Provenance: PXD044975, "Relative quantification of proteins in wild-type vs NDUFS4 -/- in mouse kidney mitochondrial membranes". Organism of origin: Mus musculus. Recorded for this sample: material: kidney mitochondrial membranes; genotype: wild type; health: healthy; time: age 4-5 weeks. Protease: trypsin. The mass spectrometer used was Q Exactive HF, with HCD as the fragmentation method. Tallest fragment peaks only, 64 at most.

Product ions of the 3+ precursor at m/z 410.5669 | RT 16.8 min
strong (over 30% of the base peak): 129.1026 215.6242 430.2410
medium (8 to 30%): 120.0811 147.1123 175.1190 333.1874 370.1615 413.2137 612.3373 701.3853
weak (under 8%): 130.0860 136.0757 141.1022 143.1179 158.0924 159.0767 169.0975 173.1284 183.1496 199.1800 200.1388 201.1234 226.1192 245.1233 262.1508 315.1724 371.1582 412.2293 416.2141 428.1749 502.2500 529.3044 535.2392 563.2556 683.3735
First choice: AKTDLTAVPASR (99%)
PTMs: none
Molecular formula: C52H92N16O18
Theoretical neutral mass: 1228.6776 Da
Backbone bonds with an ion: 7 of 11
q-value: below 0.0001
Protein: Isovaleryl-CoA dehydrogenase, mitochondrial (Ivd, Q9JHI5)
Taxon: Mus musculus
Measured neutral mass: 1228.679 Da
Termini: one end was not made by the enzyme
Stretches of unproven order: A1-K2, T3-D4, L5-A7
Annotation:
- 141.1022: internal PA-28
- 158.0924: y1-17
- 159.0767: internal AS
- 169.0975: internal PA
- 175.1190: y1
- 200.1388: b2
- 215.6242: y4^2
- 245.1233: y2-17
- 262.1508: y2
- 333.1874: y3
- 412.2293: y4-18
- 413.2137: y4-17
- 416.2141: b4
- 430.2410: y4
- 612.3373: b6-18
- 683.3735: b7-18
- 701.3853: b7